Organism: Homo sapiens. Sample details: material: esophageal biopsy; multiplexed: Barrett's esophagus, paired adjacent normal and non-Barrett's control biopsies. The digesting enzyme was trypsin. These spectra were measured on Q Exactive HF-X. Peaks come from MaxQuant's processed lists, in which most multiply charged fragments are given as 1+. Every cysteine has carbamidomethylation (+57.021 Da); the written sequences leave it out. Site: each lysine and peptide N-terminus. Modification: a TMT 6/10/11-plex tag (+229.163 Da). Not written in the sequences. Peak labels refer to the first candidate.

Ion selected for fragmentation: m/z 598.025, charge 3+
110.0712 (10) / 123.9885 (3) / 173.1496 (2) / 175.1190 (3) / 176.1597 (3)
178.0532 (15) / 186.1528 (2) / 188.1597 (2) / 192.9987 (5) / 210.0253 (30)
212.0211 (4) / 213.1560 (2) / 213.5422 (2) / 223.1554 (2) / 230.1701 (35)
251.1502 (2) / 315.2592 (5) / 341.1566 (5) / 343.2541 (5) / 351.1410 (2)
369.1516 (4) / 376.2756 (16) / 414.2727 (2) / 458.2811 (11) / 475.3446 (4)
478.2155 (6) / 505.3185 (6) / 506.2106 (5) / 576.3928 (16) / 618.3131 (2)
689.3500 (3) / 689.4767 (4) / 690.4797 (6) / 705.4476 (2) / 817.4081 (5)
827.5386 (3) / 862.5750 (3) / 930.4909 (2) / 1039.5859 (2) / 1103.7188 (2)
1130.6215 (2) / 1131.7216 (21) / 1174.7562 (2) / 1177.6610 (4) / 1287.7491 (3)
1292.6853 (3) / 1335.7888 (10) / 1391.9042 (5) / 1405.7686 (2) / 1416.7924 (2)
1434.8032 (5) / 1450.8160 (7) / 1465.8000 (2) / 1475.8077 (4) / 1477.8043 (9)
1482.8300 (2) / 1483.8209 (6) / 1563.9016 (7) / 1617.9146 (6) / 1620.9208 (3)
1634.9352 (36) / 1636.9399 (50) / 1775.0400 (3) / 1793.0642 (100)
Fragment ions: 376.2756 y1, 505.3185 y2, 862.5750 y3, 1103.7188 y5, 1174.7562 y6, 343.2541 b1, 458.2811 b2, 618.3131 b3, 689.3500 b4, 817.4081 b5, 930.4909 b6, 1287.7491 b7, 1416.7924 b8, 315.2592 a1, 230.1701 cleaved tag
Sequences that fit: {"LDCAQLKEK": 0.90}
PTMs: only the fixed ones
Cleavages seen: 8 of 8
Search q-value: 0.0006
Taxon: Homo sapiens
Order taken from the database: none